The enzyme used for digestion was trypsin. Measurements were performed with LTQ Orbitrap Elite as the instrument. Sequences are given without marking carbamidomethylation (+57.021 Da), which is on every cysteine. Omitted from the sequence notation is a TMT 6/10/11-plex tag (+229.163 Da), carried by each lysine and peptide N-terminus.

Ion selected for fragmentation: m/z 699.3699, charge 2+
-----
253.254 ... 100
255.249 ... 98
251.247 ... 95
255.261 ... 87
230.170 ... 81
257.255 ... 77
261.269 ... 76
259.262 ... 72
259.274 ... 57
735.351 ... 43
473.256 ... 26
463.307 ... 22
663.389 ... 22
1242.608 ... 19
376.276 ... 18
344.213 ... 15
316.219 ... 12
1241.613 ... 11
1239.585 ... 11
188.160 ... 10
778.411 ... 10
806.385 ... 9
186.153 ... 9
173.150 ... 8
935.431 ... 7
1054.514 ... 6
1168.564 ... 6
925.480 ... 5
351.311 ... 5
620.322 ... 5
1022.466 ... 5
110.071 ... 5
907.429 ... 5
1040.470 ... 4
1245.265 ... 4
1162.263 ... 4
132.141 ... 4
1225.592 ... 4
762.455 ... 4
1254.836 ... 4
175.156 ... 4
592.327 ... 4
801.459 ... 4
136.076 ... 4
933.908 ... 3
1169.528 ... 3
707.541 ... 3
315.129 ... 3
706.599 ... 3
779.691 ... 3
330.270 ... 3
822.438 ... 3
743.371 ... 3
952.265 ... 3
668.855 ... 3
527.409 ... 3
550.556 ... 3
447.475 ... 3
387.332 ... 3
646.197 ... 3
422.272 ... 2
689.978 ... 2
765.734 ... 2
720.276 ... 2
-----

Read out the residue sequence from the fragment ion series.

The 2+ precursor at m/z 699.3699 corresponds to a neutral mass of 1396.725 Da.

The y series goes from the C-terminus, and its starting value is water plus a proton (19.018):
y1 376.276: +357.258 = K(+229.16)
y2 463.307: +87.031 = S
y4 663.389: +200.082 = a gap that fits A + E (order open)
y5 778.411: +115.022 = D
y6 925.480: +147.069 = F
y7 1054.514: +129.034 = E
Difference between MH+ and the last y ion: 343.22 = N with the terminal +229.16

b series read N-terminus first; origin at a proton (1.007):
b1 344.213: +343.206 = N with the terminal +229.16
b2 473.256: +129.043 = E
b3 620.322: +147.066 = F
b4 735.351: +115.029 = D
b5 806.385: +71.034 = A
b6 935.431: +129.046 = E
b7 1022.466: +87.035 = S
Whole peptide (MH+, less water) minus the last b ion: 357.26 = K(+229.16)

Assigned peptide NEFDAESK, theoretical mass 1396.724 Da.

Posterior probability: 99%
Peak annotations: 230.170 is cleaved tag | 735.351 is b4+ | 473.256 is b2+ | 463.307 is y2+ | 663.389 is y4+ | 376.276 is y1+ | 344.213 is b1+ | 316.219 is a1+ | 778.411 is y5+ | 806.385 is b5+ | 935.431 is b6+ | 1054.514 is y7+ | 925.480 is y6+ | 620.322 is b3+ | 1022.466 is b7+ | 907.429 is a6+ | 592.327 is a3+